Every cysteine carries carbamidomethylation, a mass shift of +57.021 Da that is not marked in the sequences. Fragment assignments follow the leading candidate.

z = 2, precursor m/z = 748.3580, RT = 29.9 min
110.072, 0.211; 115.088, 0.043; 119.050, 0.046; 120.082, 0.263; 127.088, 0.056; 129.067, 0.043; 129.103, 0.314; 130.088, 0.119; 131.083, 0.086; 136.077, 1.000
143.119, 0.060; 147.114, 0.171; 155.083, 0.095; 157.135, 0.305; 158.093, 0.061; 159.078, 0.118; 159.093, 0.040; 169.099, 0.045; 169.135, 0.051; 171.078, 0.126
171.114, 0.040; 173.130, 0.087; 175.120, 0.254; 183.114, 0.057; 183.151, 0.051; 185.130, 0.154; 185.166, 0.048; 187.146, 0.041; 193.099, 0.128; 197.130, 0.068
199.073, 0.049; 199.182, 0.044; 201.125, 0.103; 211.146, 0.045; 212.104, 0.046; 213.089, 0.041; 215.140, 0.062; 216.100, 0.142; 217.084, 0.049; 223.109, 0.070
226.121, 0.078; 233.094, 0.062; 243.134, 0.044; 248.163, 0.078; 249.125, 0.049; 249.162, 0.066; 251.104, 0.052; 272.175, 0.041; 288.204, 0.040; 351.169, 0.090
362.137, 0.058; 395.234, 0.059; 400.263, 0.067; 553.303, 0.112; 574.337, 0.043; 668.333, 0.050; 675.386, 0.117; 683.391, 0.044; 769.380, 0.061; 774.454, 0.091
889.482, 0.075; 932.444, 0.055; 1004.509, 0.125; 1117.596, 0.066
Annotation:
| m/z | ion |
|---|---|
| 120.082 | immonium F |
| 129.103 | y(1)-H2O |
| 130.088 | y(1)-NH3 |
| 136.077 | immonium Y |
| 147.114 | y(1) |
| 157.135 | a(2) |
| 185.130 | b(2) |
| 248.163 | y(2) |
| 395.234 | y(3) |
| 553.303 | y(5) |
| 668.333 | y(6) |
| 769.380 | y(7) |
| 932.444 | y(8) |
Peptide call: ALYSEYTDGTFTK
Conf.: secure
Formula: C68H98N14O24 | Theoretical neutral mass: 1494.6878 Da | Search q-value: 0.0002 | Protein: Ceruloplasmin (Cp, P13635) | Position in protein: 70-82 | Protein's organism: Rattus norvegicus | Precursor neutral mass: 1494.701 Da

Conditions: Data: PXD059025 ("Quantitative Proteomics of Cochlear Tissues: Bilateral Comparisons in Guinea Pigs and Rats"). Species in the dataset: Rattus norvegicus and Cavia porcellus. Experimental condition: run type: fraction series; material: cochlea (whole tissue); health: healthy; extract: SDS-PAGE in-gel trypsin digest; fraction: gel slice 2. The digestion used trypsin. Acquisition: HCD on Q Exactive.